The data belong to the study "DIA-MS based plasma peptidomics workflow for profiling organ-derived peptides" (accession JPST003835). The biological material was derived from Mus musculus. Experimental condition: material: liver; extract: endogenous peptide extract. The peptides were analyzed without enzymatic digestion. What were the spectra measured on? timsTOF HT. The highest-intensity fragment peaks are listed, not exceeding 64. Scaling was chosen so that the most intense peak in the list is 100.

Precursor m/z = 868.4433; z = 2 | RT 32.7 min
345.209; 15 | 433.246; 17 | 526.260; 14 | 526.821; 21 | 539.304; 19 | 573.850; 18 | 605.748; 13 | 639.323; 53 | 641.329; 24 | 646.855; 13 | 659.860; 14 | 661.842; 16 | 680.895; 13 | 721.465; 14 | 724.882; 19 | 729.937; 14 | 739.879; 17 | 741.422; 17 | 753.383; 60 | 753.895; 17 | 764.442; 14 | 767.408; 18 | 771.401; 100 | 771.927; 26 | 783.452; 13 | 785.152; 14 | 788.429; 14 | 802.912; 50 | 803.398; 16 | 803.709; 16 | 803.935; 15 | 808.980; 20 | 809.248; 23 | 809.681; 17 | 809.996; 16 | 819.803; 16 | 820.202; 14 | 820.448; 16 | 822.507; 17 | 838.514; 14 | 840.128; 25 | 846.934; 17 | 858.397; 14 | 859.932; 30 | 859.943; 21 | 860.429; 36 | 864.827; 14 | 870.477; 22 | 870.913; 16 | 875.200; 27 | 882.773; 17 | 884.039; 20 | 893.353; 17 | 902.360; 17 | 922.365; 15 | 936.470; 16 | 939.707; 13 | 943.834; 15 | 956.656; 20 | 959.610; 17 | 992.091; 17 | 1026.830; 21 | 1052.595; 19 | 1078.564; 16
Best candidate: GHPSFLTTQDIHLGVN (90%)
Modified residues: none
Chemical formula: C77H118N22O24
Calculated mass: 1734.8689 Da
Explained intensity: 19%
Bonds covered: 4 of 15
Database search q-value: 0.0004
Residues the ladder does not order: G1-H2, P3-L6, T7-Q9, D10-I11, H12-N16
Labelled peaks:
771.401,y14^2+
639.323,b6
860.429,precursor-17^2+ 13C
859.932,precursor-17^2+
539.304,y5
767.408,y7